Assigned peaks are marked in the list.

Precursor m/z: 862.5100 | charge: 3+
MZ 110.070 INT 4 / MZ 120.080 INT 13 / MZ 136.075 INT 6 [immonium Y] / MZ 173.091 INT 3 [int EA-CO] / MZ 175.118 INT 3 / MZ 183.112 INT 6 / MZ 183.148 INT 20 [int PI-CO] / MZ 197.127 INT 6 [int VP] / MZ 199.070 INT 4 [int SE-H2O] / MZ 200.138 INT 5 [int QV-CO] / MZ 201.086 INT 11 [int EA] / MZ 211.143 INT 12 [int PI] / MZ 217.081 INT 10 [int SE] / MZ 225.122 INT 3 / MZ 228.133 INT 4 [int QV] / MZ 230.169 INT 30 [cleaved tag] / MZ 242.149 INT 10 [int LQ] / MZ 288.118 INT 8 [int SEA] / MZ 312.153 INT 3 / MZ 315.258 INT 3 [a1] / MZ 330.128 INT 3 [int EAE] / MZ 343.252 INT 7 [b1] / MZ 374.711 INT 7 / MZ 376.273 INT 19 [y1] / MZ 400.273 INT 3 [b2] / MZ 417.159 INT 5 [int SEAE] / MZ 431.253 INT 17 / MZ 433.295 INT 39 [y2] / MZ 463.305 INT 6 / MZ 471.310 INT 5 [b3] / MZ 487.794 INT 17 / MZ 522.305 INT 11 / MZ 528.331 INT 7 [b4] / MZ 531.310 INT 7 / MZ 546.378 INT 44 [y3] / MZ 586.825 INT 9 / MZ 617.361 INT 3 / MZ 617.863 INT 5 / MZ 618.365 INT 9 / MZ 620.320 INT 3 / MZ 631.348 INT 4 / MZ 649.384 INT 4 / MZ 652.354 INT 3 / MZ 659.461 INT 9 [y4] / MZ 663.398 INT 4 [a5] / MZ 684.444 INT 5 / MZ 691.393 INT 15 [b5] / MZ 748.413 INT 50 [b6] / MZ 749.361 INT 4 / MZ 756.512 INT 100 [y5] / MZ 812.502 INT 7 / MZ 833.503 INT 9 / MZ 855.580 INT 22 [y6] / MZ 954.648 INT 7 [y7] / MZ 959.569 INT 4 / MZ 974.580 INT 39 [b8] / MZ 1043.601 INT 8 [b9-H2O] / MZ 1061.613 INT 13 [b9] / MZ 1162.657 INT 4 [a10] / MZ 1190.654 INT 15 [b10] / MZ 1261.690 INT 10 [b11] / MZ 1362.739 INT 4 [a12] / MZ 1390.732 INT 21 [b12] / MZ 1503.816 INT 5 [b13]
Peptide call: [TMT6plex]-LGAGYGLLSEAELQVVPIIGK[TMT6plex]
Reliability: 99%
Other contenders: nothing close
Modifications: a TMT 6/10/11-plex tag on the N-terminus and a TMT 6/10/11-plex tag on K21 | Elemental formula: C114[13C]8H203N25[15N]2O33 | Bonds covered: 19 of 20 | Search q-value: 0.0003 | Neutral mass: 2584.508 Da | Residues the ladder does not order: none

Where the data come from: They suggest casein labelled with tandem mass tags (TMT) and measured in four runs, possibly as a method or standard test. Protease for the digest: trypsin. Fragmentation was carried out by HCD.